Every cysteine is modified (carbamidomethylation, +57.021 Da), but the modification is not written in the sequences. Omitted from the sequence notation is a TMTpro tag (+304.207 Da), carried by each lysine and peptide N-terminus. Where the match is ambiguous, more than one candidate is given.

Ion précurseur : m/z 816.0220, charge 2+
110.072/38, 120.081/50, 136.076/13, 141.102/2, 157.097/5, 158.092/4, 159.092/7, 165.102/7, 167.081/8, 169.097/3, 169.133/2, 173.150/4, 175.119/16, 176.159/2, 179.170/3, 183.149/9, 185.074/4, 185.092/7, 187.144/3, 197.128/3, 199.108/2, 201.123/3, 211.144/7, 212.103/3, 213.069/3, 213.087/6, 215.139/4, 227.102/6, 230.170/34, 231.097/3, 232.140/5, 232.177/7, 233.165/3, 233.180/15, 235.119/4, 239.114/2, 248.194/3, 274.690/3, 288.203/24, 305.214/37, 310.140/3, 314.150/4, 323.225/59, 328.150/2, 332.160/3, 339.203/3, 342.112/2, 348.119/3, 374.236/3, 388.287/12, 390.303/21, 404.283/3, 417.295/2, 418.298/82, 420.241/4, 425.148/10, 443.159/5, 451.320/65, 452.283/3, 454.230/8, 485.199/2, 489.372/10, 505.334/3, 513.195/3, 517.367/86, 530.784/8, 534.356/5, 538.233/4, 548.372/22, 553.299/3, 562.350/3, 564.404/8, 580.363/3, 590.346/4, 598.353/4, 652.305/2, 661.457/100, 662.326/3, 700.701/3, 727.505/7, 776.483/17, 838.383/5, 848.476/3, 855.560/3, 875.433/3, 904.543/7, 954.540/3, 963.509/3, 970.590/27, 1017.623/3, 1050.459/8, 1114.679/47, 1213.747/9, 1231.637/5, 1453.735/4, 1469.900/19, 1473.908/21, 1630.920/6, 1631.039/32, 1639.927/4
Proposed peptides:
  LVPIQDPLK: 99%
Calculated mass: 1630.0315 Da
Mass error: -1.2 ppm
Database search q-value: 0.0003
Organism: Python bivittatus
Observed mass: 1630.029 Da
Fragment annotation:
y1: 451.320
y2: 564.404
y3: 661.457
y4: 776.483
y5: 904.543
y6: 1017.623
y7: 1114.679
y8: 1213.747
b1: 418.298
b2: 517.367
b4: 727.505
b5: 855.560
b6: 970.590
a1: 390.303
a2: 489.372
parent: 1631.039
int. VP-28: 169.133
int. PI-28: 183.149
int. DP-28: 185.092
int. VP: 197.128
int. PI: 211.144
int. DP: 213.087
int. PIQ: 339.203
int. PIQD: 454.230
whole tag: 305.214

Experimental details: Sample origin: Python bivittatus. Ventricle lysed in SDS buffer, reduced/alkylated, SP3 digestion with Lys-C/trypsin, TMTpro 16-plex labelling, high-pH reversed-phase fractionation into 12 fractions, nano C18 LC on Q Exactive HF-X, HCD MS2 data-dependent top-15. Experimental condition: material: heart ventricle tissue; mixed: pooled feeding timepoints (TMT multiplex). Protein cleavage by trypsin. Recorded on Q Exactive HF-X. Fragment peaks have been charge-reduced to 1+ wherever their charge could be determined.